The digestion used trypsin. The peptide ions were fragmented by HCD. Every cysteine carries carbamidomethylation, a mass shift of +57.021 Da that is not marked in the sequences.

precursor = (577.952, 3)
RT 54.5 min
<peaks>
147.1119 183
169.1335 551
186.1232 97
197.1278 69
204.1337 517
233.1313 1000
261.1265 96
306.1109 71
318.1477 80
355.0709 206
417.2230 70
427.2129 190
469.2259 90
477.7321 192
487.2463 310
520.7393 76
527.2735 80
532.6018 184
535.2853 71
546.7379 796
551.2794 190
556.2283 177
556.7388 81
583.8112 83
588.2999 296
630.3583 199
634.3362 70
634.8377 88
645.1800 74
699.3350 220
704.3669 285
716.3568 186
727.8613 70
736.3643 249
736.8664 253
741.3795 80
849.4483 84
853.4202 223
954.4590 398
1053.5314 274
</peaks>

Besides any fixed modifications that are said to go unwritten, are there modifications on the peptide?
Yes, it has oxidation on M1 and oxidation on M4.

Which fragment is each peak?
147.11 y_1 | 204.13 y_2 | 487.25 y_5 | 588.30 y_6 | 716.36 y_7 | 853.42 y_8 | 427.21 y_8 2+ | 954.46 y_9 | 477.73 y_9 2+ | 1053.53 y_10 | 527.27 y_10 2+ | 583.81 y_11 2+ | 634.34 y_12 2+ | 736.36 y_14 2+ | 261.13 b_2 | 318.15 b_3 | 186.12 y_2-H2O | 699.34 y_7-NH3 | 469.23 y_9-NH3 2+ | 704.37 y_14-CH4SO 2+ | 727.86 y_14-NH3 2+ | 197.13 b_2-CH4SO | 233.13 a_2 | 306.11 int(GM(ox)T) | 634.84 y_12 2+ 13C | 736.87 y_14 2+ 13C

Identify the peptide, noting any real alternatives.
M(ox)IGM(ox)TLVTHQTGPEGK
Match confidence: almost certain

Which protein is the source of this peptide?
Succinate--CoA ligase [ADP-forming] subunit beta (sucC, Q6MGW1, Bdellovibrio bacteriovorus), residues 76 to 91.